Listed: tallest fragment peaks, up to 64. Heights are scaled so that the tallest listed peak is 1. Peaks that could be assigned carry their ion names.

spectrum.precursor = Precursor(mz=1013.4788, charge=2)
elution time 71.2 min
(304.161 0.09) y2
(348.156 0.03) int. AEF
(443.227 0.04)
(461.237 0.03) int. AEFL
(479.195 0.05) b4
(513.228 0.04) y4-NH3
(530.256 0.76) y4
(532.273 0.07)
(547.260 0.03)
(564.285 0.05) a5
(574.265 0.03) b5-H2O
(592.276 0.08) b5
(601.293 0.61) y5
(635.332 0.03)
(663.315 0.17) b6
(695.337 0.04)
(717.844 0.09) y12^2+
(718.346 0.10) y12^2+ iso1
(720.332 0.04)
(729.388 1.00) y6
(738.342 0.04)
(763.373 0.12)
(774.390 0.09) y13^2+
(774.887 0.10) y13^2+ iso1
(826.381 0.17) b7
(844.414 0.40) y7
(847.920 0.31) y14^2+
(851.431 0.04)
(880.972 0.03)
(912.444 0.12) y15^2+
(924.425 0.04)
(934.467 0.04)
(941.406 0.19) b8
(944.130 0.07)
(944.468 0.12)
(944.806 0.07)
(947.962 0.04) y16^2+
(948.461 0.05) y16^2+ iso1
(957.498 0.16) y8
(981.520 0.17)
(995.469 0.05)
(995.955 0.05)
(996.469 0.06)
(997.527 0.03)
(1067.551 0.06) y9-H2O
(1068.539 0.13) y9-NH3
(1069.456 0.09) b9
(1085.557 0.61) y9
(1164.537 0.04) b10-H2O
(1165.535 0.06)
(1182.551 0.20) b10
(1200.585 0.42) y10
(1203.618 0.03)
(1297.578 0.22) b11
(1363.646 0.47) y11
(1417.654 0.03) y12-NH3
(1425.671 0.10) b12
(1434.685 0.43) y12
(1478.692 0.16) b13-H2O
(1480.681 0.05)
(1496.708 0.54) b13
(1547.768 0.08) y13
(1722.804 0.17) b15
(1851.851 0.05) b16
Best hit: MAEFLAYDQIDKAPEER
Match probability: 0.99
Close rivals: -
Modifications: none | Elemental formula: C89H136N22O30S | Error: -4.1 ppm | Matched intensity: 87% | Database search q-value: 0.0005

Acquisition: Sample conditions: organism: acid mine drainage microbial community; material: biofilm; time: time point 0; setting: laboratory bioreactor, 40 °C, aerobic. Digestion was done with trypsin. Fragmentation by CID; spectra measured on LTQ Orbitrap Velos.